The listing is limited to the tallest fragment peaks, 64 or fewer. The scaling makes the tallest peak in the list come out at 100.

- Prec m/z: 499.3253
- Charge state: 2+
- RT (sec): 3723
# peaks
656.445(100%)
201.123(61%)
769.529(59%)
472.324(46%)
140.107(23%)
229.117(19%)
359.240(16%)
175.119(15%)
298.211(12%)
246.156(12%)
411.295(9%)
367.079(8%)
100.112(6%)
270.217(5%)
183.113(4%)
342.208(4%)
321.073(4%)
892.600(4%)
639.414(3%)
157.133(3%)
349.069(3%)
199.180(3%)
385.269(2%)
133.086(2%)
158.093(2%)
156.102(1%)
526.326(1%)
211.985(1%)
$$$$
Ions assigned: y1 +R at 175.119 | y2 +A at 246.156 | y3 +L at 359.240 | y4 +L at 472.324 | y5 +K[+56.0262] at 656.445 | y6 +I at 769.529 | y6 2+ at 385.269 | b2 +DL at 229.117 | b4 +IK[+56.0262] at 526.326 | b5 +L at 639.414 | y1-NH3 at 158.093 | a2 at 201.123 | internal-IK[+56.0262]-CO at 270.217 | internal-IK[+56.0262] at 298.211 | internal-LIK[+56.0262] at 411.295
Call: DLIK[+56.0262]LLAR (fairly confident)
Modifications: propionylation on K4
Elemental formula: C46H84N12O12
Calculated mass: 996.6332 Da
Precursor mass error: +2.9 ppm
Share of listed intensity explained: 85%
Bonds covered: 6 of 7
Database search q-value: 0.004
Order taken from the database: D1-L2

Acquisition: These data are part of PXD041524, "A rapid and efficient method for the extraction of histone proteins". Sample: Saccharomyces cerevisiae. The proteins were cleaved with trypsin. The instrument in this experiment was Q Exactive HF.